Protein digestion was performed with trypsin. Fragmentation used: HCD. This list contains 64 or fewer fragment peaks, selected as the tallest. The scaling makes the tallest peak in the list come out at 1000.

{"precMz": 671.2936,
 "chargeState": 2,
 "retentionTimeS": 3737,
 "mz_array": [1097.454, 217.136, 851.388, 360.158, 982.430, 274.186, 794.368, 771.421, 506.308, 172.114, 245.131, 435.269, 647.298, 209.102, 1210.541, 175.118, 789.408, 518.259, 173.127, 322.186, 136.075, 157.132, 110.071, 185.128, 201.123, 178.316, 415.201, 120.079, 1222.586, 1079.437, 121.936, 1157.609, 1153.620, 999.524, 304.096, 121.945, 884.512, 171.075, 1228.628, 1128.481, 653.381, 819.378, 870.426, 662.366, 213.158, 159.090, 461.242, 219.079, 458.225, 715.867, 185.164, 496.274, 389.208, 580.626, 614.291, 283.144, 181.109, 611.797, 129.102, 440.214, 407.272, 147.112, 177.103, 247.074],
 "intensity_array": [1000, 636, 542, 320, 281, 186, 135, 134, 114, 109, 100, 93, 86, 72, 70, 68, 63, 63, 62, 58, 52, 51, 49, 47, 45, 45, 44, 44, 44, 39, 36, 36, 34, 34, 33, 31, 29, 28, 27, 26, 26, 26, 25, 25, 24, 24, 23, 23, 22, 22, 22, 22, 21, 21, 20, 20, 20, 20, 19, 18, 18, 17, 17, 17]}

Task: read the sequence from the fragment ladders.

Precursor (2+) at m/z 671.2936: neutral mass 1340.573 Da.

Series: y; read from: C-terminus; start: water plus a proton (19.018):
y1 175.118: +156.100 = R
y2 274.186: +99.068 = V
y3 389.208: +115.022 = D
y4 518.259: +129.051 = E
y5 647.298: +129.039 = E
y6 794.368: +147.070 = F
y7 851.388: +57.020 = G
y8 982.430: +131.042 = M
y9 1097.454: +115.024 = D
y10 1210.541: +113.087 = L/I
Going from the last y ion to the whole peptide (MH+): 131.04 = M

b ions in order from the N-terminus, measured from a proton (1.007):
b2 245.131: +244.124 = maybe F + P, or L/I + M; order not shown
b3 360.158: +115.027 = D

The peptide MIDMGFEEDVR is the match, with a theoretical mass of 1340.574 Da. The ladders do not distinguish L from I.

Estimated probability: 99%
Explained peaks:
175.118	y1
274.186	y2
389.208	y3
518.259	y4
647.298	y5
794.368	y6
851.388	y7
982.430	y8
1097.454	y9
1210.541	y10
245.131	b2
360.158	b3
1079.437	y9-H2O
217.136	a2
219.079	int DM-CO
247.074	int DM
304.096	int DMG
120.079	F immonium